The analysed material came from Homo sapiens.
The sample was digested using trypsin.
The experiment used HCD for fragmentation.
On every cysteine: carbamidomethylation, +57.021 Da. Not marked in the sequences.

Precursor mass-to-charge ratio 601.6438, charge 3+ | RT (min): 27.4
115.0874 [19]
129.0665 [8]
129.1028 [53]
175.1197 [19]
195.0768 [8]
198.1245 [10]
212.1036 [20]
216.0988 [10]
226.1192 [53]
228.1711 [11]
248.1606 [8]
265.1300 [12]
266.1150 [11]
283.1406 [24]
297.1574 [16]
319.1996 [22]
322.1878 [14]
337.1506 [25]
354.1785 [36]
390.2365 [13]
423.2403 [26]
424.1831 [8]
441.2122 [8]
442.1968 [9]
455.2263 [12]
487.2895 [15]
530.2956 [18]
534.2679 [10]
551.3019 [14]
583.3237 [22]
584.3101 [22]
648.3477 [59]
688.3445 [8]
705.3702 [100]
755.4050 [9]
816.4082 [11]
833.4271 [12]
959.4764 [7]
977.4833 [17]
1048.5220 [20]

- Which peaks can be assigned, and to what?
  175.1197 is y1 +R | 322.1878 is y2 +F | 423.2403 is y3 +T | 551.3019 is y4 +Q | 648.3477 is y5 +P | 705.3702 is y6 +G | 833.4271 is y7 +Q | 977.4833 is y9 +GS | 1048.5220 is y10 +A | 228.1711 is b2 +VK | 530.2956 is b5 +SSQ | 755.4050 is b7 +PQ | 534.2679 is y4-NH3 | 688.3445 is y6-NH3 | 816.4082 is y7-NH3 | 959.4764 is y9-H2O | 129.0665 is int. AG | 198.1245 is int. QP-CO | 216.0988 is int. SQ | 226.1192 is int. QP | 283.1406 is int. QGP | 297.1574 is int. PQA | 354.1785 is int. QPQ | 441.2122 is int. SQPQ

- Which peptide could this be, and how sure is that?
  VKSSQPQAGSQGPQTFR (firm, 99%)

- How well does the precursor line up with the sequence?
  The computed m/z is 601.6430; the error is therefore +1.4 ppm.